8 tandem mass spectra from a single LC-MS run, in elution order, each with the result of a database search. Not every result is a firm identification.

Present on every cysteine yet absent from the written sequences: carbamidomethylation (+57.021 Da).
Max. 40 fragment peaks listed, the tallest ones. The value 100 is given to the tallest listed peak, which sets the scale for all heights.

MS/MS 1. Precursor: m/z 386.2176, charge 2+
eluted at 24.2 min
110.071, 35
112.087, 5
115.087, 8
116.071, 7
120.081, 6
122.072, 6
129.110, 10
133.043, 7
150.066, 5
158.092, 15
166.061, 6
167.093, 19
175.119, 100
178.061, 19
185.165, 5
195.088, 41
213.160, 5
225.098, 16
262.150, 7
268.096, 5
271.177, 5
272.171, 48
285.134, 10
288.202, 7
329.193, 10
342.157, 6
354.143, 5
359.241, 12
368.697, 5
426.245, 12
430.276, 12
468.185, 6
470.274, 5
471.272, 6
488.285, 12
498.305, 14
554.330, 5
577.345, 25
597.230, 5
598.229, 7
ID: unknown
Several fragments fit a peptide of similar m/z: SHENEAEALR [z=3] - 175.119 y(1); 225.098 b(2); 288.202 y(2); 354.143 b(3); 359.241 y(3); 468.185 b(4); 488.285 y(4); 597.230 b(5)

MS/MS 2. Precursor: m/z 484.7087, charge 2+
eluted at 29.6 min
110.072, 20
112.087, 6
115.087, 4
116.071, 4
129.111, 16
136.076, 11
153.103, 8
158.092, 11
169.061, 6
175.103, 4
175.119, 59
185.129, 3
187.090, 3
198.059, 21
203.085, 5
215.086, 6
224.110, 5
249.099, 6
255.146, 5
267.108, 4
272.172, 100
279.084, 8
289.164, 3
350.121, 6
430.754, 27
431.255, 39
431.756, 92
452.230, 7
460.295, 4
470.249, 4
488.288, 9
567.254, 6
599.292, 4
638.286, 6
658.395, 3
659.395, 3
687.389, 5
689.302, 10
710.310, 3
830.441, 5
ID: [+42.0106]-SGGSADYNR [probable]
Modified residues: acetylation on the N-terminus
Elemental formula: C38H57N13O17
Calculated mass: 967.3995 Da
Share of listed intensity explained: 21%
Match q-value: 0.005
Peak labels: 175.119 y(1); 158.092 y(1)-NH3; 136.076 imm(Y); 452.230 y(3); 638.286 y(5); 567.254 y(4); 169.061 b(2)-H2O; 112.087 imm(R-NH3); 289.164 y(2)

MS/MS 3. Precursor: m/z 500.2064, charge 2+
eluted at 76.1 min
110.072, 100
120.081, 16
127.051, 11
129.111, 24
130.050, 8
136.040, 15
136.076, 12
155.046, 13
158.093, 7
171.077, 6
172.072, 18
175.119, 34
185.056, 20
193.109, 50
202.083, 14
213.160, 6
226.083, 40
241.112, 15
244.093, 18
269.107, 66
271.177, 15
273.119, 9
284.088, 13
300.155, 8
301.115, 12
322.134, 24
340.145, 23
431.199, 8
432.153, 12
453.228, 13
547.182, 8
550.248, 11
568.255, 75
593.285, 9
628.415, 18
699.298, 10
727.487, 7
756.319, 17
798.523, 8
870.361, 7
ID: ENGIT[+79.9663]EEK [outside chance]
Peak labels: 226.083 b(2)-H2O; 244.093 b(2); 756.319 y(6); 284.088 b(3)-NH3; 301.115 b(3); 699.298 y(5); 273.119 a(3); 870.361 y(7)

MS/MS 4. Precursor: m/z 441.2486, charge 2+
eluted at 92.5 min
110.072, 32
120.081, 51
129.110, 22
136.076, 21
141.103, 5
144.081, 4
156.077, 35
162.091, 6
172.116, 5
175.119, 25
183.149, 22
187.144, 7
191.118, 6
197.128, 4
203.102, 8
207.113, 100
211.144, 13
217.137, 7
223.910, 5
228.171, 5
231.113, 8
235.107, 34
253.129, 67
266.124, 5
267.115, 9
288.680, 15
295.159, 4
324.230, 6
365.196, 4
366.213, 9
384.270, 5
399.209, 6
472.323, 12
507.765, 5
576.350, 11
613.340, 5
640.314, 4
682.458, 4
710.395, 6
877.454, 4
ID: unidentified

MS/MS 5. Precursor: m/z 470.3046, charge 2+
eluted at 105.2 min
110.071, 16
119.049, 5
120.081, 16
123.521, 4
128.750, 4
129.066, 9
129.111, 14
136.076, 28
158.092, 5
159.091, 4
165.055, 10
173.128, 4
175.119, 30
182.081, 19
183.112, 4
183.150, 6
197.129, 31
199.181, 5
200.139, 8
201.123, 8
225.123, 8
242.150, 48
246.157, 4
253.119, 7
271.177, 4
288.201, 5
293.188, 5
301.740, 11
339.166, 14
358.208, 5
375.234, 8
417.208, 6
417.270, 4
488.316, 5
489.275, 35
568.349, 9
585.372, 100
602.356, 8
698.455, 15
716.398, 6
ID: GALLPLSIR [secure]
Modified residues: none
Elemental formula: C43H78N12O11
Calculated mass: 938.5913 Da
Share of listed intensity explained: 49%
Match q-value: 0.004
Peak labels: 585.372 y(5); 242.150 b(3); 175.119 y(1); 698.455 y(6); 129.066 b(2); 568.349 y(5)-NH3; 201.123 internal LS; 375.234 y(3); 288.201 y(2); 358.208 y(3)-NH3; 158.092 y(1)-NH3; 488.316 y(4); 293.188 y(5)^2+; 271.177 y(2)-NH3; 183.112 internal LS-H2O; 173.128 internal LS-CO

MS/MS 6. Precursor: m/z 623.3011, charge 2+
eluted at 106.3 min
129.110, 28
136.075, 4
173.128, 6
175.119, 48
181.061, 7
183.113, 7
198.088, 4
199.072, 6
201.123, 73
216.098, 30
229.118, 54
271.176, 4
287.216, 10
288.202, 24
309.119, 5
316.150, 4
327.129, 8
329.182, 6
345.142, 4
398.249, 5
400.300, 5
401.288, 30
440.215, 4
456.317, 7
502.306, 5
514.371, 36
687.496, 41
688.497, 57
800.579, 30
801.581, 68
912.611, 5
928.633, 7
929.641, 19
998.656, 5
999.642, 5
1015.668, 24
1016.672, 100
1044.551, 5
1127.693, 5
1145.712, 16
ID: no peptide assigned

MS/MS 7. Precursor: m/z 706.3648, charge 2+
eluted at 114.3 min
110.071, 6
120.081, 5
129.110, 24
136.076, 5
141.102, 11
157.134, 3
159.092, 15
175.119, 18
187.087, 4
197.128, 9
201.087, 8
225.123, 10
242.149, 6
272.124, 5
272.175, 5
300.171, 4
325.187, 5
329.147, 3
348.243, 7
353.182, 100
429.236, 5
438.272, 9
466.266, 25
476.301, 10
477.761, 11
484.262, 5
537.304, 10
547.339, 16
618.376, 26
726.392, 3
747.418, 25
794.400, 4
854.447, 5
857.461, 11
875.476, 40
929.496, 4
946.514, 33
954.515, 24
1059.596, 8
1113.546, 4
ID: AEAWPPAQISWR [uncertain]
Peak labels: 954.515 y(8); 175.119 y(1); 159.092 imm(W); 477.761 y(8)^2+; 857.461 y(7); 201.087 b(2); 272.124 b(3); 429.236 y(7)^2+

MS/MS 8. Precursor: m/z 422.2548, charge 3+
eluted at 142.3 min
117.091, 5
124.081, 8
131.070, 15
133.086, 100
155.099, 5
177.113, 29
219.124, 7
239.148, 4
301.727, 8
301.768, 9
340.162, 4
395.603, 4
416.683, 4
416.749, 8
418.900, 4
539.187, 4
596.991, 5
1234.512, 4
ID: none found

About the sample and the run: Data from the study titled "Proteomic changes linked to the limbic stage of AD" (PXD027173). The specimen is from Homo sapiens. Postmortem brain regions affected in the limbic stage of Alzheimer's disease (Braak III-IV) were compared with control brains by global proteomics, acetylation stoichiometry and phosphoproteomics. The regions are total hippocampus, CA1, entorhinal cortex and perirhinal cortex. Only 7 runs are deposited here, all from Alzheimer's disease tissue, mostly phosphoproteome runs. Conditions of this sample: material: brain tissue, entorhinal cortex; clinical group: Alzheimer's disease (Braak stage III-IV); extract: NAS-d3 chemical acetylation, unenriched peptides (global proteome and acetylome). Cleavage enzyme: trypsin. Spectra from Q Exactive HF, fragmentation method HCD.